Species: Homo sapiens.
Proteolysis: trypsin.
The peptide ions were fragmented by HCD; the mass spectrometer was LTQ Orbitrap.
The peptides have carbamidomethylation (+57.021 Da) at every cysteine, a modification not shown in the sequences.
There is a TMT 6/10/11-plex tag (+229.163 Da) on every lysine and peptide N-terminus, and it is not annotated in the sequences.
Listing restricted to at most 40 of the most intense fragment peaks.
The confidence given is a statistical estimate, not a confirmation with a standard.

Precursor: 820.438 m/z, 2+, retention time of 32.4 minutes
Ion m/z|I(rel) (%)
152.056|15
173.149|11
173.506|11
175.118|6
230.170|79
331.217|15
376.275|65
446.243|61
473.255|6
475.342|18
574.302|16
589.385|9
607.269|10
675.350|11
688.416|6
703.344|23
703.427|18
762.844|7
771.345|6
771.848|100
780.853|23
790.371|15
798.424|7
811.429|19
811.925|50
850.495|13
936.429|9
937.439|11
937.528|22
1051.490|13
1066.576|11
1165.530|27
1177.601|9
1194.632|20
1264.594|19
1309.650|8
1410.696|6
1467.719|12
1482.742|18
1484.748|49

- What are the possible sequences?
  {"TDQNPTYFLRR": "95%"}

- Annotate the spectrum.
  intact tag 230.17 | b(2) 446.24 | parent-NH3²⁺ 811.93 | y(9) 1194.63 | parent-H2O²⁺ 811.43 | b(3) 574.30 | b(1) 331.22 | y(8) 1066.58 | y(9)-NH3 1177.60 | b(9) 1309.65 | y(1) 175.12

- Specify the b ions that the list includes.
  b1, b2, b3 and b9.

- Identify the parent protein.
  5'-nucleotidase domain-containing protein 3 (NT5DC3, Q86UY8), residues 482 to 492.